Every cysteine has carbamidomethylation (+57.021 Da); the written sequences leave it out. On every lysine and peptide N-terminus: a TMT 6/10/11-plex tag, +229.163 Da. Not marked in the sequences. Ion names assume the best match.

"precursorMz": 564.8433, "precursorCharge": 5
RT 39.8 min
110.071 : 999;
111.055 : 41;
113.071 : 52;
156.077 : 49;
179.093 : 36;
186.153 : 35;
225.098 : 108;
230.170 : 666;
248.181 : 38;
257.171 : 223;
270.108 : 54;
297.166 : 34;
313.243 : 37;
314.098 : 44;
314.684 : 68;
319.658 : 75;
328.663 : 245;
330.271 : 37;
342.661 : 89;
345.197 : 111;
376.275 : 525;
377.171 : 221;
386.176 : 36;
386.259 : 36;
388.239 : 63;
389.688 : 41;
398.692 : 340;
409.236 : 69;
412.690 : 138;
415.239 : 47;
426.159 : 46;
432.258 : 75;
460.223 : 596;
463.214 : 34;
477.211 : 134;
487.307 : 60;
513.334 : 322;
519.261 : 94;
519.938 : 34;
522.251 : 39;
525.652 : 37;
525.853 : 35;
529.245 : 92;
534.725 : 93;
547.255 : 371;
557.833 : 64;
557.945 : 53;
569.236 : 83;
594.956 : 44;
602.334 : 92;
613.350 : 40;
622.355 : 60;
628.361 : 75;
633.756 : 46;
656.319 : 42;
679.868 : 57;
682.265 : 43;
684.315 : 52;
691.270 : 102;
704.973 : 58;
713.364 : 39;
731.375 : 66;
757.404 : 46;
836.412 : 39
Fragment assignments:
110.071  H immonium
225.098  internal-SH
230.170  tag ion
257.171  y2++
314.684  y3++
342.661  b4++
345.197  b1+
376.275  y1+
377.171  b5-H3PO4++
412.690  b6-H3PO4++
415.239  y6+++
426.159  b5++
460.223  b2+
477.211  b7-H3PO4++
487.307  internal-EK
513.334  y2+
519.261  a3+
529.245  b3-H2O+
534.725  b8-H3PO4++
547.255  b3+
557.833  y5++
602.334  internal-DEK
613.350  y6-H2O++
622.355  y6++
628.361  y3+
656.319  a4+
679.868  y7++
684.315  b4+
731.375  internal-EDEK
757.404  y4+
836.412  y10-H3PO4++
Suggested sequence: DDSHS[Phospho]AEDS[Phospho]EDEKEDHK 99%
Precursor error: +0.7 ppm | Intensity explained: 73% | Bonds covered: 12 of 16 | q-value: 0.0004 | Protein: Nuclear ubiquitous casein and cyclin-dependent kinase substrate 1 (NUCKS1, Q9H1E3) | Protein's organism: Homo sapiens | Precursor neutral mass: 2819.180 Da | Order not shown by the fragments: A6-E10

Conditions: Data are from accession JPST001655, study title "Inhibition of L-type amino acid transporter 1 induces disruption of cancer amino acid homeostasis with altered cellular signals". Organism(s): Homo sapiens. Experimental condition: material: biliary tract cancer cells; strain: KKU-100; time: 15 min; extract: Fe(III)-IMAC phosphopeptide enrichment. The proteins were cleaved with trypsin. Acquisition was done on Q Exactive.